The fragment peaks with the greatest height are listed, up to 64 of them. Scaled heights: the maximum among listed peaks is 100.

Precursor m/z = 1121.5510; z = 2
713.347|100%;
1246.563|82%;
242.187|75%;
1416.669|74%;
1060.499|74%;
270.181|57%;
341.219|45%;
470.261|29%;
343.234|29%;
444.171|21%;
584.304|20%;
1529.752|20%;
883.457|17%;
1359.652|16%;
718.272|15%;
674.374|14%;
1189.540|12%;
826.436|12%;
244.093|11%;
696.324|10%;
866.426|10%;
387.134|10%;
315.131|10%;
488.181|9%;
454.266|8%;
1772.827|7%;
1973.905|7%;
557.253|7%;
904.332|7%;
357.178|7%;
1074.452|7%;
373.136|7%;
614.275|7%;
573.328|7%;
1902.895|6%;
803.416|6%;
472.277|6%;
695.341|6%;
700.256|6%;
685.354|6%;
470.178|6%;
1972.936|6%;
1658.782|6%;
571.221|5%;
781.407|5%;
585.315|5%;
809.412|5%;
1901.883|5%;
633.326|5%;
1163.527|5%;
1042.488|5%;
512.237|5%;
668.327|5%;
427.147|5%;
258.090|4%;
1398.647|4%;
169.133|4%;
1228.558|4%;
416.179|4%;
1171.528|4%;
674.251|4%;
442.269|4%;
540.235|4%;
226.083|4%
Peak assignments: int. EN-H2O at 226.083, a2 at 242.187, int. EN at 244.093, int. PC[Carbamidomethyl] at 258.090, b2 at 270.181, int. AEN at 315.131, b3 at 341.219, y3 at 343.234, int. NEI at 357.178, int. ENE at 373.136, int. EPC[Carbamidomethyl] at 387.134, a4 at 442.269, int. AENE at 444.171, y4-H2O at 454.266, b4 at 470.261, y4 at 472.277, int. PC[Carbamidomethyl]ET at 488.181, y5 at 573.328, b5 at 584.304, y6 at 674.374, a6 at 685.354, b6-H2O at 695.341, b6-NH3 at 696.324, b6 at 713.347, int. PC[Carbamidomethyl]ETTE at 718.272, y7 at 803.416, b7-NH3 at 809.412, b7 at 826.436, b8-NH3 at 866.426, b8 at 883.457, y9-H2O at 1042.488, y9 at 1060.499, y10-H2O at 1171.528, y10 at 1189.540, y11-H2O at 1228.558, y11 at 1246.563, y12 at 1359.652, y13-H2O at 1398.647, y13 at 1416.669, y14 at 1529.752, y15 at 1658.782, y16 at 1772.827, y17 at 1901.883, y17 13C at 1902.895, y18 at 1972.936
ID: [Carbamidomethyl]-VLAENEIGIGEPC[Carbamidomethyl]ETTEPVK - 0.65; another sequence or form - 0.35

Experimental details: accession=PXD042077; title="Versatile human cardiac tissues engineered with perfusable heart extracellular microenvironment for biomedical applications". The sample derives from Sus scrofa domesticus. Recorded for this sample: material: decellularized heart extracellular matrix hydrogel. Cleavage enzyme: trypsin. MS2 spectra: HCD, acquired on Q Exactive HF.